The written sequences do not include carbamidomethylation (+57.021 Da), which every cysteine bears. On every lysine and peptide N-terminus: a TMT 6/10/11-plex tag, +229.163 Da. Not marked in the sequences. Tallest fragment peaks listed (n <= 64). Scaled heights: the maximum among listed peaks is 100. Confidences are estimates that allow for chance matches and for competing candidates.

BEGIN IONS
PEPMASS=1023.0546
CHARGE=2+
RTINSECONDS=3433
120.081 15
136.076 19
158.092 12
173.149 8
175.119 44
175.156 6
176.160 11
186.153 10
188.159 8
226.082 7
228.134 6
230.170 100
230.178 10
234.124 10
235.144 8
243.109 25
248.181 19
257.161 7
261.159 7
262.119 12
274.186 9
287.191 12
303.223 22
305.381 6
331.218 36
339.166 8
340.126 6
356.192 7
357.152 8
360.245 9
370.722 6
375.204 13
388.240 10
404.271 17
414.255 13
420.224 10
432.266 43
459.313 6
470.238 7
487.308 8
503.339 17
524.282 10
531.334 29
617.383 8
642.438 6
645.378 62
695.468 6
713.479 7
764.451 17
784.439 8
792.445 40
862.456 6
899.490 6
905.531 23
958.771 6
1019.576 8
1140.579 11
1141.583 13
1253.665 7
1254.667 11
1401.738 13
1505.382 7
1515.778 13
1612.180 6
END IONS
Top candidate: TTVNFINQNLFSYVR (99%)
PTMs: only the fixed ones
Molecular formula: C91[13C]4H146N23[15N]O26
Cleavages seen: 11 of 14
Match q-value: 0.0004
Protein: BH3-interacting domain death agonist (Bid, Q9JLT6)
Precursor neutral mass: 2044.095 Da
Order not shown by the fragments: Q8-N9, L10-F11, S12-Y13
Assigned peaks: y1+ +R = 175.12, y2+ +V = 274.19, y4+ +SY = 524.28, y6+ +LF = 784.44, y9+ +NQN = 1140.58, y10+ +I = 1253.67, b1+ +T = 331.22, b2+ +T = 432.27, b3+ +V = 531.33, b4+ +N = 645.38, b5+ +F = 792.45, b6+ +I = 905.53, b7+ +N = 1019.58, y1-NH3+ = 158.09, y2-NH3+ = 257.16, y3-NH3+ = 420.22, b2-H2O+ = 414.26, a1+ = 303.22, a2+ = 404.27, a3+ = 503.34, a4+ = 617.38, a5+ = 764.45, internal IN = 228.13, internal NF-CO = 234.12, internal NQ = 243.11, internal FI = 261.16, internal NF = 262.12, internal INQ = 356.19, internal NQN = 357.15, internal NFI = 375.20, internal INQN = 470.24, immonium F = 120.08, immonium Y = 136.08, tag ion = 230.17, y9+ isotope = 1141.58

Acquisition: Organism of origin: Rattus norvegicus. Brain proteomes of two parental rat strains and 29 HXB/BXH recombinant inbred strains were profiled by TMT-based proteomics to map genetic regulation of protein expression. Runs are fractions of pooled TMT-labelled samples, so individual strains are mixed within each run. Experimental condition: material: whole brain. Cleaved with trypsin. Data were collected with HCD fragmentation on Orbitrap Fusion.